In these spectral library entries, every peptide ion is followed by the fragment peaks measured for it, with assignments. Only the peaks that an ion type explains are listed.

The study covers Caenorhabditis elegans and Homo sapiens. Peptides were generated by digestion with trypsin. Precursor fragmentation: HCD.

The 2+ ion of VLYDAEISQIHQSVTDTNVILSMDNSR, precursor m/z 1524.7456
110.072: 10 [immonium H], 136.076: 10 [immonium Y], 175.119: 20 [y1]
185.165: 14 [a2], 213.160: 17 [b2], 262.151: 100 [y2]
316.113: 12 [int. DAE], 350.134: 9 [int. YDA], 376.193: 83 [y3]
392.180: 9 [int. LYD], 429.198: 9 [int. DAEI], 463.217: 10 [int. LYDA]
479.177: 14 [int. YDAE], 491.217: 16 [y4], 562.286: 11 [b5]
622.261: 20 [y5], 663.331: 10 [a6], 691.329: 44 [b6]
709.293: 60 [y6], 804.413: 29 [b7], 822.375: 52 [y7]
891.448: 10 [b8], 935.460: 42 [y8], 1019.500: 15 [b9]
1034.529: 9 [y9], 1132.581: 17 [b10], 1148.578: 11 [y10]
1149.576: 11 [y10 isotope], 1249.617: 48 [y11], 1250.619: 53 [y11 isotope]
1269.646: 25 [b11], 1364.642: 11 [y12], 1365.651: 13 [y12 isotope]
1397.709: 24 [b12], 1465.693: 34 [y13], 1466.694: 42 [y26-NH3++]
1484.732: 10 [b13], 1485.734: 11 [b13 isotope], 1564.757: 9 [y14]
1651.799: 39 [y15], 1652.796: 66 [y15 isotope], 1762.840: 19 [y16-NH3]
1779.858: 17 [y16], 1799.883: 9 [b16], 1800.887: 14 [b16 isotope]
1899.898: 10 [y17-NH3], 1916.916: 40 [y17], 1917.914: 77 [y17 isotope]
2029.992: 9 [y18], 2030.999: 19 [y18 isotope]
Chance of being right: 99%

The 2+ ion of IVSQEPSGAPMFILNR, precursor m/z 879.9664
120.081: 4 [immonium F], 129.066: 1 [int. GA], 175.119: 7 [y1]
185.092: 2 [int. PS], 185.165: 17 [a2], 198.088: 2 [int. SQ-H2O]
213.160: 16 [b2], 216.098: 26 [int. SQ], 230.114: 1 [int. QE-CO]
240.098: 1 [int. QE-H2O], 242.114: 1 [int. PSG], 251.121: 1 [int. MF-CO]
258.108: 7 [int. QE], 279.116: 1 [int. MF], 289.161: 3 [y2]
300.192: 2 [b3], 313.150: 5 [int. PSGA], 315.167: 2 [int. VSQ]
327.130: 2 [int. SQE-H2O], 345.140: 17 [int. SQE], 376.168: 1 [int. PMF]
402.246: 6 [y3], 410.238: 3 [b4-H2O], 428.250: 3 [b4]
444.209: 5 [int. VSQE], 489.250: 1 [int. PMFI], 515.331: 4 [y4]
529.298: 2 [a5], 539.282: 2 [b5-H2O], 557.294: 5 [b5]
601.820: 1 [y11++], 662.398: 4 [y5], 793.440: 2 [y6]
890.491: 34 [y7], 961.525: 4 [y8], 1018.550: 7 [y9]
1105.582: 8 [y10], 1185.609: 4 [y11-NH3], 1202.634: 100 [y11]
1313.667: 3 [y12-H2O], 1331.677: 12 [y12], 1546.772: 6 [y14]
Chance of being right: 99%

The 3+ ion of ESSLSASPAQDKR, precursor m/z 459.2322
131.082: 32 [int. SA-CO], 141.102: 8 [int. PA-CO], 157.097: 8 [int. SP-CO]
159.076: 45 [int. SA], 169.097: 8 [int. PA], 173.129: 53 [int. SL-CO]
175.119: 28 [y1], 183.113: 8 [int. SL-H2O], 185.092: 8 [int. SP]
189.087: 15 [a2], 199.071: 17 [b2-H2O], 201.123: 22 [int. SL]
217.082: 7 [b2], 228.098: 5 [int. SAS-H2O], 246.108: 14 [int. SAS]
270.145: 7 [int. SSL-H2O], 286.104: 10 [b3-H2O], 288.155: 5 [int. SSL]
303.214: 80 [y2], 309.171: 7 [y5++], 357.698: 94 [y6++]
392.208: 8 [y7-H2O++], 401.214: 53 [y7++], 412.183: 18 [int. PAQD]
418.240: 9 [y3], 436.733: 8 [y8++], 471.244: 8 [y9-H2O++]
480.249: 38 [y9++], 486.219: 5 [b5-H2O], 546.299: 24 [y4]
617.336: 34 [y5], 714.388: 100 [y6], 801.421: 35 [y7]
872.457: 10 [y8], 959.491: 18 [y9]
Chance of being right: 99%

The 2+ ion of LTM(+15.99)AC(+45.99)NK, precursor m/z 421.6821
129.102: 100 [y1-H2O], 130.086: 59 [y1-NH3], 147.113: 58 [y1]
187.144: 56 [a2], 215.139: 14 [b2], 244.129: 14 [y2-NH3]
261.156: 34 [y2], 320.127: 13 [int. TM(+15.99)A], 368.076: 9 [int. M(+15.99)AC(+45.99)]
393.126: 9 [y3-NH3], 410.152: 40 [y3], 481.190: 80 [y4]
564.226: 49 [y5-CH4SO], 628.224: 53 [y5], 665.274: 51 [y6-CH4SO]
729.272: 54 [y6]
Chance of being right: 99%

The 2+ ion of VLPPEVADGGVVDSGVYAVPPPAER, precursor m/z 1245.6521
136.076: 1 [immonium Y], 175.119: 5 [y1], 185.165: 2 [a2]
195.113: 1 [int. PP], 213.160: 3 [b2], 227.103: 2 [int. PE]
324.155: 8 [int. PPE], 326.171: 2 [int. PEV], 423.224: 8 [int. PPEV]
472.253: 3 [y4], 492.246: 1 [int. PPPAE], 494.260: 6 [int. PPEVA]
569.304: 9 [y5], 607.381: 1 [a6], 609.288: 16 [int. PPEVAD]
635.377: 2 [b6], 649.331: 4 [y6-NH3], 666.357: 100 [y6]
706.415: 1 [b7], 765.426: 5 [y7], 836.465: 3 [y8]
935.484: 1 [b10], 999.526: 4 [y9], 1139.570: 11 [y23++]
1140.073: 22 [y23++ isotope], 1155.618: 2 [y11], 1242.647: 9 [y12]
1357.671: 5 [y13], 1456.747: 6 [y14], 1555.807: 2 [y15]
1669.853: 7 [y17], 1784.886: 4 [y18], 1855.918: 5 [y19]
1954.991: 2 [y20], 2181.082: 2 [y22]
Chance of being right: 99%